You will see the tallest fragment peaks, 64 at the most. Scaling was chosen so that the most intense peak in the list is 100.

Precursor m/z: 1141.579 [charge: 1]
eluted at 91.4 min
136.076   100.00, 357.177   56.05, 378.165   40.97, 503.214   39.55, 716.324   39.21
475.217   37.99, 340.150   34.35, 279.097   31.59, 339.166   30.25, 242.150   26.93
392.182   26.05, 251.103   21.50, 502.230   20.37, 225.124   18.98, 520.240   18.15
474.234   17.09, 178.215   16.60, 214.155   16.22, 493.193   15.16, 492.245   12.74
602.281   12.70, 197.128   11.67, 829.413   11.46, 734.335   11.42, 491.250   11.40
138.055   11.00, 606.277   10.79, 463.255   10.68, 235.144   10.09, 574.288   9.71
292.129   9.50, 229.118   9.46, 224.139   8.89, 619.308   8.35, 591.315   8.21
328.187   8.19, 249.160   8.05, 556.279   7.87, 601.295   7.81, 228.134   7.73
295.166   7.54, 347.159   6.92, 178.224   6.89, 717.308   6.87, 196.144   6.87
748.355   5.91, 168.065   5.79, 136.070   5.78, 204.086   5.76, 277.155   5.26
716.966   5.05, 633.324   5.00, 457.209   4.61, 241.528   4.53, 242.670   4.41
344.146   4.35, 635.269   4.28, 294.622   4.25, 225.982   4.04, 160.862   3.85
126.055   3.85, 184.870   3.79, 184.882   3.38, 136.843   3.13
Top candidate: QLDYVDLYL - low, 50%; or QLDYVDLYI - low, 50%
Ion assignments (first sequence): 136.076 immonium Y | 214.155 a2 | 229.118 int(LD) | 242.150 b2 | 251.103 int(DY-CO) | 277.155 y2-H2O | 279.097 int(DY) | 295.166 y2 | 328.187 int(VDL) | 357.177 b3 | 378.165 int(DYV) | 392.182 int(LDY) | 491.250 int(LDYV) | 492.245 a4 | 493.193 int(DYVD) | 502.230 b4-H2O | 503.214 b4-NH3 | 520.240 b4 | 591.315 a5 | 601.295 b5-H2O | 602.281 b5-NH3 | 619.308 b5 | 716.324 b6-H2O | 717.308 b6-NH3 | 734.335 b6 | 829.413 b7-H2O

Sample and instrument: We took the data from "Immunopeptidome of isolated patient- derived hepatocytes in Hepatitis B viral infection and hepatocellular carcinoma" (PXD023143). The biological source of the sample is Homo sapiens. Conditions of this sample: extract: HLA-I bound peptides (immunoprecipitation). Enzyme field: none; sample not digested. Spectra were recorded on Orbitrap Fusion Lumos using HCD fragmentation.